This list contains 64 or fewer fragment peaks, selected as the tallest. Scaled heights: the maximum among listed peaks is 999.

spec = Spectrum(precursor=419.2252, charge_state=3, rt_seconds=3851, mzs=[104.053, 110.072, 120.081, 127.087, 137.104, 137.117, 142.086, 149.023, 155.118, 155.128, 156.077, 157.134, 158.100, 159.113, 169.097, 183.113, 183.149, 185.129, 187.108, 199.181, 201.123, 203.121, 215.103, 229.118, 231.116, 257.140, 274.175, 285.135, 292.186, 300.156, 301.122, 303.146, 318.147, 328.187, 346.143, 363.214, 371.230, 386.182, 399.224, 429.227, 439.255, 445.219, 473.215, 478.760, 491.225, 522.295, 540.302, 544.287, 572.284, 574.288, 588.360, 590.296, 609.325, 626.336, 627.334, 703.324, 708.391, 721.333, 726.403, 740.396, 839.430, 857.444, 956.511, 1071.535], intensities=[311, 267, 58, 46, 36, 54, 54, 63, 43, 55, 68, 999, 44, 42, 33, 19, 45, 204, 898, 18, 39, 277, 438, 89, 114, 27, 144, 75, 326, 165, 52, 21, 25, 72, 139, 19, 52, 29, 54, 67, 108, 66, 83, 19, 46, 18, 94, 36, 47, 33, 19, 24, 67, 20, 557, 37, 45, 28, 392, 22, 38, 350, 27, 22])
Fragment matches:
y1+ 155.128
y2+ 292.186
y3+ 439.255
y4+ 540.302
y5+ 627.334
y6+ 726.403
y7+ 857.444
y7++ 429.227
y8+ 956.511
y8++ 478.760
y9+ 1071.535
b2+ 185.129
b3+ 300.156
b4+ 399.224
y1-H2O+ 137.117
y2-H2O+ 274.175
y4-H2O+ 522.295
y5-H2O+ 609.325
y6-H2O+ 708.391
y7-H2O+ 839.430
a2+ 157.134
a4+ 371.230
int. VS-CO 159.113
int. VS-H2O 169.097
int. VS 187.108
int. LD-CO 201.123
int. VM-CO 203.121
int. DV 215.103
int. LD 229.118
int. VM 231.116
int. FH-CO 257.140
int. FH 285.135
int. MVS 318.147
int. LDV 328.187
int. DVM 346.143
int. TFH 386.182
int. STFH 473.215
imm M 104.053
imm H 110.072
imm F 120.081
Candidate: ALDVMVSTFHK[Label:13C(6)15N(2)] (0.99)
Molecular formula: C50[13C]6H90N12[15N]2O16S; Calculated monoisotopic mass: 1254.6522 Da; Error: +1.3 ppm; Explained intensity: 88%; Backbone bonds with an ion: 9 of 10; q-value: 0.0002; From protein: Protein S100-A4 (S100A4, P26447); Measured neutral mass: 1254.654 Da; Order taken from the database: A1-L2

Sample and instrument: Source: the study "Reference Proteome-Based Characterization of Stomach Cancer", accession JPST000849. The sample material stems from Homo sapiens. Recorded for this sample: strain: SNU-1; material: cells; health: stomach cancer; fraction: fraction 7. Enzyme: trypsin. Measured on Q Exactive (HCD).